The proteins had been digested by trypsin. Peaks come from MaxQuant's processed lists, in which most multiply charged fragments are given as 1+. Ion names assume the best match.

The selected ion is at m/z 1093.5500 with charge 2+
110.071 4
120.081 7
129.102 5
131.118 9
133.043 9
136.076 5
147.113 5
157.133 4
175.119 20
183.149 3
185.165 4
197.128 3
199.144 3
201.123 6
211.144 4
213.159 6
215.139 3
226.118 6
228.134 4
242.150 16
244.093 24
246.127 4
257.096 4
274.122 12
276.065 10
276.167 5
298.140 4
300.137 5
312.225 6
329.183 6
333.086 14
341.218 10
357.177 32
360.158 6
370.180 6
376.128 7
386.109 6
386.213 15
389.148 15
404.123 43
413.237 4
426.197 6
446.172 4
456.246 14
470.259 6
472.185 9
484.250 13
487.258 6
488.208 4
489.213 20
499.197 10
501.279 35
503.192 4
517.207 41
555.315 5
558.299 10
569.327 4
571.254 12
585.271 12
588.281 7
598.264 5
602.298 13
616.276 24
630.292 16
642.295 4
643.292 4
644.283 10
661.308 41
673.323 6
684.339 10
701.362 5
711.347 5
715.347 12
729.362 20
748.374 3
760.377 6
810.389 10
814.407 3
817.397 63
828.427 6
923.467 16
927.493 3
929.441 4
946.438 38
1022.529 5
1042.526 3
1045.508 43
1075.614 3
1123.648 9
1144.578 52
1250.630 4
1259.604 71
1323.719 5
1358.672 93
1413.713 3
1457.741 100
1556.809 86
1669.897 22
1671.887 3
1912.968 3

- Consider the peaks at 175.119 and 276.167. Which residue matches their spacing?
  A gap of 101.048 fits threonine (T), residue mass 101.048.

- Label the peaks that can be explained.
  y13 1457.741, y12 1358.672, y14 1556.809, y11 1259.604, y7 817.397, y10 1144.578, internal-C(cam)DGA 404.123, y9 1045.508, b5 517.207, y5 661.308, y8 946.438, y4 501.279, internal-DGAI 357.177, internal-DGA 244.093, y15 1669.897, a5 489.213, y1 175.119, b7 729.362, b6 630.292, internal-GAI 242.150, y3-H2O 386.213, b3 389.148, internal-C(cam)DG 333.086, a6 602.298, y4-NH3 484.250, b2 274.122, b5-H2O 499.197, internal-C(cam)D 276.065, y5-NH3 644.283, internal-GAIV 341.218, imm(C(cam)) 133.043, internal-PQ 226.118, b8 828.427, internal-IV 213.159, y6 760.377, y2 276.167, a7 701.362, b7-H2O 711.347, internal-VVVD 413.237, b4 446.172, y5-H2O 643.292, a2 246.127, internal-IV-CO 185.165, internal-VV 199.144, b10 1042.526, y18 1912.968, b9 927.493

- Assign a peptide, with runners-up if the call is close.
  LC(cam)DGAIVVVDVVEGVC(cam)PQTR
Posterior probability: 99%

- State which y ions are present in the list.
  y1, y2, y4, y5, y6, y7, y8, y9, y10, y11, y12, y13, y14, y15 and y18.

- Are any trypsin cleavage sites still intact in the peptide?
  No missed cleavages.

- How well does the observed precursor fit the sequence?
  By calculation the m/z is 1093.5508, which means an error of -0.8 ppm.

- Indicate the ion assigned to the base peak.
  The signal at m/z 1457.741 corresponds to y13, namely the last 13 residues (VVDVVEGVCPQTR), charge 1+.